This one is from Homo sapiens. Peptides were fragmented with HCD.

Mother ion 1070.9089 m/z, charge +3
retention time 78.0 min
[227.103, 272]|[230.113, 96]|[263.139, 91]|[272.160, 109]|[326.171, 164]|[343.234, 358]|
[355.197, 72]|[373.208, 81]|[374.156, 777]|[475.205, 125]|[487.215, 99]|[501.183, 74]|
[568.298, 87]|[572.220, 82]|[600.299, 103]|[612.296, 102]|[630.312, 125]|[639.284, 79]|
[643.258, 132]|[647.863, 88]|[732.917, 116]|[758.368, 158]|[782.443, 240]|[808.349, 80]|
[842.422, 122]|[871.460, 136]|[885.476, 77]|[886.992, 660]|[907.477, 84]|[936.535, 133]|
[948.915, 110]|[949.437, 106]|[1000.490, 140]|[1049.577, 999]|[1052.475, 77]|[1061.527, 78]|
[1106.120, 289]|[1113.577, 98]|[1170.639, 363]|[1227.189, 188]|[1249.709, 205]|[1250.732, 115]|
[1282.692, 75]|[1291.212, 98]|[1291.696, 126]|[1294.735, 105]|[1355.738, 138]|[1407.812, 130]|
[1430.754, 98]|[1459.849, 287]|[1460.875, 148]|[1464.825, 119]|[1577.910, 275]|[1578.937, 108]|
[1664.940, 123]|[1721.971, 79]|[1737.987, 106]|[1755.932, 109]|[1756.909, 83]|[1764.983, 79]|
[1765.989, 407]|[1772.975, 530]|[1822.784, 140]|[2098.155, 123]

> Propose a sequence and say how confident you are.
SAITQEQIELPEVPSEPLPEKIPENVPVK - near certain, 99%

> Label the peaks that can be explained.
internal PE at 227.103, internal TQ at 230.113, b3+ at 272.160, internal PEV at 326.171, y3+ at 343.234, b4-H2O+ at 355.197, b4+ at 373.208, internal TQEQ at 487.215, b6-H2O+ at 612.296, b6+ at 630.312, b7+ at 758.368, y7+ at 782.443, b8+ at 871.460, y16++ at 886.992, y17++ at 936.535, b9+ at 1000.490, y19++ at 1049.577, y20++ at 1106.120, b10+ at 1113.577, y21++ at 1170.639, y22++ at 1227.189, y11+ at 1249.709, y23-NH3++ at 1282.692, y23++ at 1291.212, y24++ at 1355.738, y13+ at 1459.849, y16-NH3+ at 1755.932, y16+ at 1772.975, y19+ at 2098.155

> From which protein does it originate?
Charged multivesicular body protein 6 (CHMP6, Q96FZ7), residues 161 to 189.

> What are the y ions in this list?
y3, y7, y11, y13, y16, y17, y19, y20, y21, y22, y23 and y24.

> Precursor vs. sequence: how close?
-0.7 ppm, based on a calculated m/z of 1070.9097.

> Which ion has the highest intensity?
The ion y19++ gives the peak at m/z 1049.577; it corresponds to the last 19 residues (PEVPSEPLPEKIPENVPVK), charge 2+.